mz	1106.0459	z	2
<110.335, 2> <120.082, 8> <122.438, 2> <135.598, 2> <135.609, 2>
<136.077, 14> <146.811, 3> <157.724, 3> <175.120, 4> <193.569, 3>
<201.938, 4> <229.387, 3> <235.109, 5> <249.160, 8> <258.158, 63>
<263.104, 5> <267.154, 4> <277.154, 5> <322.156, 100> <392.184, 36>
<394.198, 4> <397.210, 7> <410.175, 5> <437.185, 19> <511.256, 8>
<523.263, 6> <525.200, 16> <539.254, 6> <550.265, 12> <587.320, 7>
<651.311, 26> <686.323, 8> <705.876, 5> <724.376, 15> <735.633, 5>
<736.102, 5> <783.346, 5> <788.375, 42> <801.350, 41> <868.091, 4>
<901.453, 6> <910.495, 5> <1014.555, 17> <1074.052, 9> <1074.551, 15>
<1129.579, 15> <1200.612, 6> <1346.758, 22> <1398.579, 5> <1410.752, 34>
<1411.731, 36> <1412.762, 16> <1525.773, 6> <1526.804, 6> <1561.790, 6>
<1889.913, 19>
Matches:
#1 LYDFFDPIADLIHTIDM(ox)R | very strong, 99%
Formula: C102H151N23O30S
Intensity explained: 80%
From protein: Dual specificity protein phosphatase 21 (DUSP21, Q9H596)
Measured neutral mass: 2210.077 Da
Order taken from the database: L1-Y2, P7-I8
Interpreted peaks:
175.120: y_1+ +R
322.156: y_2+ +M(ox)
437.185: y_3+ +D
550.265: y_4+ +I
651.311: y_5+ +T
788.375: y_6+ +H
901.453: y_7+ +I
1014.555: y_8+ +L
1129.579: y_9+ +D
1200.612: y_10+ +A
1410.752: y_12+ +PI
705.876: y_12++
1525.773: y_13+ +D
277.154: b_2+ +LY
392.184: b_3+ +D
539.254: b_4+ +F
686.323: b_5+ +F
801.350: b_6+ +D
258.158: y_2-CH4SO+
587.320: y_5-CH4SO+
724.376: y_6-CH4SO+
1346.758: y_12-CH4SO+
783.346: b_6-H2O+
249.160: a_2+
511.256: a_4+
1074.052: parent-CH4SO++
235.109: int DF-CO
263.104: int DF
397.210: int DPIA
410.175: int DFF
525.200: int DFFD
120.082: immonium F
136.077: immonium Y
1074.551: parent-CH4SO++ M+1

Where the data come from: The biological material was derived from Homo sapiens. The peptides come from proteins digested with trypsin. Fragmented using HCD.